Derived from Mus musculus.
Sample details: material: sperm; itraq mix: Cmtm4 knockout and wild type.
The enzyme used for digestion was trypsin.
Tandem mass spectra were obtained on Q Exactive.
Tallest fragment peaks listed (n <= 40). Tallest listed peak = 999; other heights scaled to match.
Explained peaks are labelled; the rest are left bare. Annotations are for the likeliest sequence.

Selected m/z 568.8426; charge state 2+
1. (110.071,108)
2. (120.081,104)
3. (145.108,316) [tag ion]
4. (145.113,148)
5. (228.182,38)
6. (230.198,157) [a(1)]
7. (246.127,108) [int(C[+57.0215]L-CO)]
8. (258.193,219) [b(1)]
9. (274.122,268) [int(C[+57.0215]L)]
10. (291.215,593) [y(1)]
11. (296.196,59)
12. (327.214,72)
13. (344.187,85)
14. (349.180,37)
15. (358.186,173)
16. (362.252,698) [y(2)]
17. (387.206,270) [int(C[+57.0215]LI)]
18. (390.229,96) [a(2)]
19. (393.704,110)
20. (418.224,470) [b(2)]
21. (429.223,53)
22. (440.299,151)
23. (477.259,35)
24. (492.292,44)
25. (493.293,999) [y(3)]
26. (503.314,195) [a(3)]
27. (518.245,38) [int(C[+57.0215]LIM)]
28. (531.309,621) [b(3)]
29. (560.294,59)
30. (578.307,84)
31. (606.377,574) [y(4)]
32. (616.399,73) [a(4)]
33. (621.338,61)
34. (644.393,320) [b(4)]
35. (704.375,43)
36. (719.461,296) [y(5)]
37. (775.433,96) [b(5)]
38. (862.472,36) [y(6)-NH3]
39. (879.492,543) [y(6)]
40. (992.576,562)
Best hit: [+144.1021]-LC[+57.0215]LIMAK[+144.1021] (99%)
Modifications: an iTRAQ 4-plex tag on the N-terminus, carbamidomethylation on C2 and an iTRAQ 4-plex tag on K7 | Chemical formula: C45[13C]6H93N11[15N]2O11S2 | Calculated mass: 1135.6701 Da | Precursor error: +0.5 ppm | Cleavages seen: 6 of 6 | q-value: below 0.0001 | Residues whose order the peaks leave open: none